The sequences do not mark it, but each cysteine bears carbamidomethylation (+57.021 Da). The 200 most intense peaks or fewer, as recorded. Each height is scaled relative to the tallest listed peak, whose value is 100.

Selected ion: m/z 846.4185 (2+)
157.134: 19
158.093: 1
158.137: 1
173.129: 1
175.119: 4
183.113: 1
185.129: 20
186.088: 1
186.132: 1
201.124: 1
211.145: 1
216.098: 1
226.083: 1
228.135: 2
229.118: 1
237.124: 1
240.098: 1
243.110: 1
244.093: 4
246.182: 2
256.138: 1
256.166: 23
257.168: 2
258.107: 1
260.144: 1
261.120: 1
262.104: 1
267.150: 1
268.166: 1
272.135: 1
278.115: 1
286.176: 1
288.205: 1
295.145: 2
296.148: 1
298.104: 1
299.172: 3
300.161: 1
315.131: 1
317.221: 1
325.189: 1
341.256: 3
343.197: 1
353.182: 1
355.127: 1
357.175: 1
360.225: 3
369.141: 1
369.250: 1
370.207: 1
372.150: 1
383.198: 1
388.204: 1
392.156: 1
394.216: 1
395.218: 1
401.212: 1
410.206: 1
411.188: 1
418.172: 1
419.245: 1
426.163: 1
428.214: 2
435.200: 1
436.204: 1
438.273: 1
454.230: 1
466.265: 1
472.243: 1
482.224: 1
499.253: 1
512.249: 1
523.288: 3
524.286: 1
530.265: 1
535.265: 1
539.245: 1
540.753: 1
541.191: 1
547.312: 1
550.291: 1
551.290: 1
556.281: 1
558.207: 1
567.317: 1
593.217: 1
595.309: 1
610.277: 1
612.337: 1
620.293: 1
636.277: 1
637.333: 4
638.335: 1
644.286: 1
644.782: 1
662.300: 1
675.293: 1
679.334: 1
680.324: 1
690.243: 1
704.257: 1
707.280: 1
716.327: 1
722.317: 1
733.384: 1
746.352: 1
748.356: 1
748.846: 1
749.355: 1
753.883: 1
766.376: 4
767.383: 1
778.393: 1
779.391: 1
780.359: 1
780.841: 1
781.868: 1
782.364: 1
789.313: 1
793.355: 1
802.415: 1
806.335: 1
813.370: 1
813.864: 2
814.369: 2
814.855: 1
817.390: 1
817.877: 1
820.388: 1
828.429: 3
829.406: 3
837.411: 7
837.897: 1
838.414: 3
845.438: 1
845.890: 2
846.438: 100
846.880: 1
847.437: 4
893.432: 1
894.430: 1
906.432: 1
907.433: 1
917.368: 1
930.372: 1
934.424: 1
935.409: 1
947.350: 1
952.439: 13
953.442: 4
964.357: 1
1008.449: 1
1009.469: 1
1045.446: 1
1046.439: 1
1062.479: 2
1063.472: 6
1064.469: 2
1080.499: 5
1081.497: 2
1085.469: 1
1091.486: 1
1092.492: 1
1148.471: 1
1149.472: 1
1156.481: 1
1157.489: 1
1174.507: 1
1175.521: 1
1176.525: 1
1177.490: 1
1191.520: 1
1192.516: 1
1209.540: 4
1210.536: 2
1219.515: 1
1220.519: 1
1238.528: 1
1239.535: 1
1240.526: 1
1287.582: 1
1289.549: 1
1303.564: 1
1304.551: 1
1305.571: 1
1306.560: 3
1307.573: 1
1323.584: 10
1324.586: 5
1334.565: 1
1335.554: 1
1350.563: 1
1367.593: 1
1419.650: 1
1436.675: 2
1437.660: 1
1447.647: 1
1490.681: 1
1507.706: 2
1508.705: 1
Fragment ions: y2 +VK at 246.182, y3 +N at 360.225, y4 +Y at 523.288, y5 +N at 637.333, y6 +E at 766.376, y7 +A at 837.411, y8 +N(deam) at 952.439, y9 +Q at 1080.499, y9++ at 540.753, y10 +E at 1209.540, y11 +N at 1323.584, y11++ at 662.300, y12 +I at 1436.675, y13 +A at 1507.706, b2 +AI at 185.129, b3 +A at 256.166, b4 +I at 369.250, b6 +NE at 612.337, y3-NH3 at 343.197, y7-NH3 at 820.388, y7-H2O++ at 410.206, y8-H2O at 934.424, y8-NH3 at 935.409, y9-H2O at 1062.479, y9-NH3 at 1063.472, y10-H2O at 1191.520, y11-H2O at 1305.571, y11-NH3 at 1306.560, y12-NH3 at 1419.650, y13-NH3 at 1490.681, b5-NH3 at 466.265, b6-NH3 at 595.309, a2 at 157.134, a4 at 341.256, prec-NH3++ at 837.897, int(NE-CO) at 216.098, int(NE-H2O) at 226.083, int(IN) at 228.135, int(EQ-H2O) at 240.098, int(NE) at 244.093, int(EQ) at 258.107, int(NY) at 278.115, int(AIN) at 299.172, int(QN(deam)A) at 315.131, int(INE) at 357.175, int(NEQ) at 372.150, int(NYN) at 392.156, int(AINE) at 428.214, a2 M+1 at 158.137, b2 M+1 at 186.132, b3 M+1 at 257.168, y5 M+1 at 638.335, y6 M+1 at 767.383, y7 M+1 at 838.414, y8 M+1 at 953.442, y9-NH3 M+1 at 1064.469, y9 M+1 at 1081.497, y10-H2O M+1 at 1192.516, y10 M+1 at 1210.536, y11-NH3 M+1 at 1307.573, y11 M+1 at 1324.586, y13 M+1 at 1508.705
Proposed peptide: AIAINEQN(deam)AENYNVK - near certain, 99%
Calculated monoisotopic mass: 1690.8162 Da | Mass error: +3.7 ppm | Matched intensity: 48% | Protein: Putative cuticle protein (BmorCPH3, C0H6F9) | Location: 67-81 | Taxon: Bombyx mori | Order taken from the database: A1-I2, V14-K15

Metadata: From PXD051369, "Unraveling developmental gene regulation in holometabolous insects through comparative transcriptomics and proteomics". Source organism: Bombyx mori. Sample conditions: material: whole animal; time: pupa, day 3 post-pupation; stage: pupa. Protease: trypsin. Recorded with HCD fragmentation (instrument: Orbitrap Exploris 480).